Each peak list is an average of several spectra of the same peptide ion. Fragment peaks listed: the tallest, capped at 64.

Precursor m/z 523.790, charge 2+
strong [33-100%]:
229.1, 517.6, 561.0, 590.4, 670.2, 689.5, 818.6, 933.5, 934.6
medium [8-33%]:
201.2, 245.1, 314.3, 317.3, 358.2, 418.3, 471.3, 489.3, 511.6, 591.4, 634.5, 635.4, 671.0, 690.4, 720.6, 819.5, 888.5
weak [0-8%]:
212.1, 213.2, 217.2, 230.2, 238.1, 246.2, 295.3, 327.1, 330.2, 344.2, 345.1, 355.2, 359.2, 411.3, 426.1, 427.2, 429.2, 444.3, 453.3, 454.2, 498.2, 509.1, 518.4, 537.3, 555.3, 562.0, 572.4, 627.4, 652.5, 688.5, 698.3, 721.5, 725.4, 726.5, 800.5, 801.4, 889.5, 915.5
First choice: IN[Deamidated]EVTATAVK (99%)
PTMs: deamidation on N2 | Chemical formula: C45H79N11O17 | Explained intensity: 54% | Bonds covered: 8 of 9 | Protein match: Glucans biosynthesis protein G (mdoG, P33136) | Location: 95-104 | Order not fixed by the main ion series: V9-K10
Fragment ions: 201.2 (a2) | 212.1 (b2-NH3) | 229.1 (b2) | 245.1 (y5^2+) | 246.2 (y2) | 317.3 (y3) | 330.2 (a3) | 358.2 (b3) | 359.2 (b3 isotope) | 418.3 (y4) | 429.2 (a4) | 471.3 (y5-H2O) | 489.3 (y5) | 572.4 (y6-H2O) | 590.4 (y6) | 591.4 (y6 isotope) | 689.5 (y7) | 690.4 (y7 isotope) | 800.5 (y8-H2O) | 818.6 (y8) | 819.5 (y8 isotope) | 915.5 (y9-H2O) | 933.5 (y9) | 934.6 (y9 isotope)

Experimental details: Sample: Escherichia coli. Ions fragmented via HCD. Expect fragment mass errors of up to 0.5 m/z.